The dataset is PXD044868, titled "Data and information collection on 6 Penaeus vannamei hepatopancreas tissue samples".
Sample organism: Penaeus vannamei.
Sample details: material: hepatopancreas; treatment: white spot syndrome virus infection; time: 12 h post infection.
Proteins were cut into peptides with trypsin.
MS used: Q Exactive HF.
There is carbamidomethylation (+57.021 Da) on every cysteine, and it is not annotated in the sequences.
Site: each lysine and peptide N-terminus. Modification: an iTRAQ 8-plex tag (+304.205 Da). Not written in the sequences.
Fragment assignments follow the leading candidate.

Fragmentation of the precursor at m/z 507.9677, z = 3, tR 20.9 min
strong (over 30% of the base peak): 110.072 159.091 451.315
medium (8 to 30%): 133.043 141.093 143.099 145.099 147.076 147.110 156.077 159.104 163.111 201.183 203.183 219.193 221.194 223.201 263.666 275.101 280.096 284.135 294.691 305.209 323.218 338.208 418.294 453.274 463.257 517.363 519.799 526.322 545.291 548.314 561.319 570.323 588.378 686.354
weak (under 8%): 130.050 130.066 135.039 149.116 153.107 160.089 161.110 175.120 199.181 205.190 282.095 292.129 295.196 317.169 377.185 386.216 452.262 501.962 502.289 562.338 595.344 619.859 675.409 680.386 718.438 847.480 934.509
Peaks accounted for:
451.315 y1 +K
588.378 y2 +H
294.691 y2(2+)
675.409 y3 +S
338.208 y3(2+)
418.294 b1 +I
517.363 b2 +V
718.438 b4 +SN
847.480 b5 +E
934.509 b6 +S
501.962 prec-H2O(3+)
502.289 prec-NH3(3+)
110.072 imm. H
305.209 intact tag
Match: IVSNESHK 0.99
Molecular formula: C52[13C]14H112N18[15N]2O20 | Calculated monoisotopic mass: 1520.8772 Da | Precursor error: +2.7 ppm | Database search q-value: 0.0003 | Taxon: Penaeus vannamei | Measured neutral mass: 1520.881 Da | Residues the ladder does not order: S3-N4